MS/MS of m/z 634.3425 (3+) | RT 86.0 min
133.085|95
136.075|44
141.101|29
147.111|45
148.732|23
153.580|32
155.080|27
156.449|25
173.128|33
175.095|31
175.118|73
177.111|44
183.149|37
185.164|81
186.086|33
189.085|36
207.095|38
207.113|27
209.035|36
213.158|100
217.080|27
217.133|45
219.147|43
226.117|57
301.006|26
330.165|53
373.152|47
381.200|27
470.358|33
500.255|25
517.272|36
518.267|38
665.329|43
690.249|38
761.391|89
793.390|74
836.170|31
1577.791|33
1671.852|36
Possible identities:
1. VLLSEILPAGM(+15.99)PFANANK [60%]
Observed mass: 1900.006 Da
Assignments:
133.085|95 "?"
136.075|44 "?"
141.101|29 "?"
147.111|45 "y(1)"
148.732|23 "?"
153.580|32 "?"
155.080|27 "?"
156.449|25 "?"
173.128|33 "?"
175.095|31 "?"
175.118|73 "?"
177.111|44 "?"
183.149|37 "?"
185.164|81 "a(2)"
186.086|33 "?"
189.085|36 "?"
207.095|38 "?"
207.113|27 "?"
209.035|36 "?"
213.158|100 "b(2)"
217.080|27 "?"
217.133|45 "?"
219.147|43 "?"
226.117|57 "internal PAG"
301.006|26 "?"
330.165|53 "internal LSE"
373.152|47 "internal PAGM(+15.99)"
381.200|27 "y(7) 2+"
470.358|33 "?"
500.255|25 "?"
517.272|36 "y(5)"
518.267|38 "?"
665.329|43 "?"
690.249|38 "?"
761.391|89 "y(7)"
793.390|74 "?"
836.170|31 "?"
1577.791|33 "?"
1671.852|36 "y(16)-NH3"

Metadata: In terms of species, the sample is from Nitrospira moscoviensis. Sample details: run type: fraction series; strain: M-1; genome: NZ_CP011801.1; material: cells; medium: NOB mineral salts medium with nitrite; setting: membrane bioreactor, steady state; extract: soluble protein fraction, high pH reversed-phase fractionated; fraction: high pH fraction 8. The digest was prepared with trypsin. Spectrometer: Q Exactive.